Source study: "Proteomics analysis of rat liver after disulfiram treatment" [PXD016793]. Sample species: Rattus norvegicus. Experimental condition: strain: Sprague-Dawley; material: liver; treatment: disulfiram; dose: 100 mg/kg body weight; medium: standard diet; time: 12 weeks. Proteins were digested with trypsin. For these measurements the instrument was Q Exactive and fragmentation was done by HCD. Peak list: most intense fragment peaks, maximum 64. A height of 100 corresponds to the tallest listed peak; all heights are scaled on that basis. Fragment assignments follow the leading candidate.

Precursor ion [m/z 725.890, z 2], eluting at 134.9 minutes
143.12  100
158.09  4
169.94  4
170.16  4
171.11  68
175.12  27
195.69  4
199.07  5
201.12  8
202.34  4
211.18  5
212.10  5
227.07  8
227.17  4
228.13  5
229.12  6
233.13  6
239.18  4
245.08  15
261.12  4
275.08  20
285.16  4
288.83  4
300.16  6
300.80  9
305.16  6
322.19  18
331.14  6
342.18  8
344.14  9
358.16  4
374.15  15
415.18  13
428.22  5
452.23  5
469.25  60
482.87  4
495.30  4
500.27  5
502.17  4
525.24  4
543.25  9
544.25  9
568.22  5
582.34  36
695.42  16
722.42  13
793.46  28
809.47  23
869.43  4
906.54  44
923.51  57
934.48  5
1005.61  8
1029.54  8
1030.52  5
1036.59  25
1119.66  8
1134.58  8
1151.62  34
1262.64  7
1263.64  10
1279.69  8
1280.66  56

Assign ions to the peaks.
175.12 is y1 +R; 322.19 is y2 +F; 469.25 is y3 +F; 582.34 is y4 +I; 695.42 is y5 +L; 809.47 is y6 +N; 923.51 is y7 +N; 1036.59 is y8 +L; 1151.62 is y9 +D; 1280.66 is y10 +E; 171.11 is b2 +AV; 300.16 is b3 +E; 415.18 is b4 +D; 869.43 is b8; 158.09 is y1-NH3; 305.16 is y2-NH3; 452.23 is y3-NH3; 1263.64 is y10-NH3; 143.12 is a2; 201.12 is int. VE-CO; 227.07 is int. ED-H2O; 227.17 is int. LI; 228.13 is int. LN; 229.12 is int. VE; 245.08 is int. ED; 342.18 is int. LNN; 344.14 is int. VED; 358.16 is int. EDL

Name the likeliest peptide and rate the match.
AVEDLNNLIFFR, secure

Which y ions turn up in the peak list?
y1, y2, y3, y4, y5, y6, y7, y8, y9 and y10.

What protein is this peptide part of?
Cytochrome P450 4A2 (Cyp4a2, P20816), residues 214 to 225 (not unique: other genes encoding it, 1).